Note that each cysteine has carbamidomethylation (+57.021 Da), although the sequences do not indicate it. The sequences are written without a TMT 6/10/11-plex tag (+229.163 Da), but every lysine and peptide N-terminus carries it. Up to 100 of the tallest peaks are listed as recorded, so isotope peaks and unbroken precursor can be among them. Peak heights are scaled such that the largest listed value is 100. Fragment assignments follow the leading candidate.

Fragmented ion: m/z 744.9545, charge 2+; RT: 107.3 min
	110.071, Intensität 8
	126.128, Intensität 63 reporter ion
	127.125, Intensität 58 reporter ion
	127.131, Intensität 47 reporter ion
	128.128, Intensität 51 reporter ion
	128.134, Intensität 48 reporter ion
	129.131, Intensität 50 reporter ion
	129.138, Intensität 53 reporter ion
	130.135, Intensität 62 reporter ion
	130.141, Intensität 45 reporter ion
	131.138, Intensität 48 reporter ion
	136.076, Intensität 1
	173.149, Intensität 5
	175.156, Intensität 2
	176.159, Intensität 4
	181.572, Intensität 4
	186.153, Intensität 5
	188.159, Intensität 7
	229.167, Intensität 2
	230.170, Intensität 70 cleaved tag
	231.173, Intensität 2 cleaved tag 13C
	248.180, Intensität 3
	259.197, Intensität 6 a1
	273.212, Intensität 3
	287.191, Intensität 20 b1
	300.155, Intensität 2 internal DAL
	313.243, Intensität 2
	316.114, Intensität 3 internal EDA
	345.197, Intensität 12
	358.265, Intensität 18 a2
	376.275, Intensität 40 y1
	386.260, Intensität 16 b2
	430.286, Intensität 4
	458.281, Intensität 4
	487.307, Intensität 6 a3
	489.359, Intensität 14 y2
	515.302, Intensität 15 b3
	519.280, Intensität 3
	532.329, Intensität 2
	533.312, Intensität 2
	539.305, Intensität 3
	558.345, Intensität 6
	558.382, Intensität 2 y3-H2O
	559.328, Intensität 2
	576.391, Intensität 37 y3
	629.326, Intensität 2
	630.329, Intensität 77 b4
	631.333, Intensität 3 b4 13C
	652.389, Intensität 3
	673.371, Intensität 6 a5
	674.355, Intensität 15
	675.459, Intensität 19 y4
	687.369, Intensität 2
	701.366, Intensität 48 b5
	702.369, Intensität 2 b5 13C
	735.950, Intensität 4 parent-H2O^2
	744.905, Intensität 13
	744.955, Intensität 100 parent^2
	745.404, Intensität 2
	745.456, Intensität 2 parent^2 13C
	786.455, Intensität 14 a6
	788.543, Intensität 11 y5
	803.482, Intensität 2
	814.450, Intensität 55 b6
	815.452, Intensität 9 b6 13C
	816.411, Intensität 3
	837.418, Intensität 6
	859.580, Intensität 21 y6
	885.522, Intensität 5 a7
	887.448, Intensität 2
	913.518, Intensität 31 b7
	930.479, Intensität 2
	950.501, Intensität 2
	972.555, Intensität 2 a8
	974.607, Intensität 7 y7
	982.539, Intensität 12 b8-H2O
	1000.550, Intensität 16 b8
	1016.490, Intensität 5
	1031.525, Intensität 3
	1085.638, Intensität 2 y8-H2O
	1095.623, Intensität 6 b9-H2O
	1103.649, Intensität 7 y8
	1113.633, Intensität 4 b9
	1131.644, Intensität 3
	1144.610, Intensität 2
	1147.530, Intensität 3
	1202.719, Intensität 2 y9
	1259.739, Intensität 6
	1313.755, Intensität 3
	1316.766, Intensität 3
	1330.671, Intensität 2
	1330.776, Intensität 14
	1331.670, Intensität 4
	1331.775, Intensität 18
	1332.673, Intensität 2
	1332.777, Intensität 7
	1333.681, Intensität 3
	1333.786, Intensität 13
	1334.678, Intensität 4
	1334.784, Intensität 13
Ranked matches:
* GVEDALVSLK, probability 0.99
Mods: only the fixed ones | Elemental formula: C61[13C]8H119N13[15N]2O20 | Share of listed intensity explained: 83% | Bond coverage: 9 of 9 | Species: Mus musculus | Stretches of unproven order: none
Another precursor seems to contribute: GMTPAEAEMHFLENAK (3+, m/z 745.38): b3 519.28, b5 687.37, y5 803.48, b6 816.41, b7 887.45, b8 1016.49, b9 1147.53

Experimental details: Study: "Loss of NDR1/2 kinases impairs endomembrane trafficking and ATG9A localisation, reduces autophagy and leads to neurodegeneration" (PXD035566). The sample was prepared from Mus musculus. The sample: strain: C57BL/6J background; material: hippocampus; time: postnatal day 20; extract: total proteome (phospho-enrichment flow-through), high-pH reversed-phase fraction; tmt mix: 5 control and 5 Ndr1/2 double knockout hippocampi; fraction: high-pH fraction 4. Peptides were produced with trypsin as the protease. The instrument in this experiment was Orbitrap Eclipse; ions were fragmented by HCD.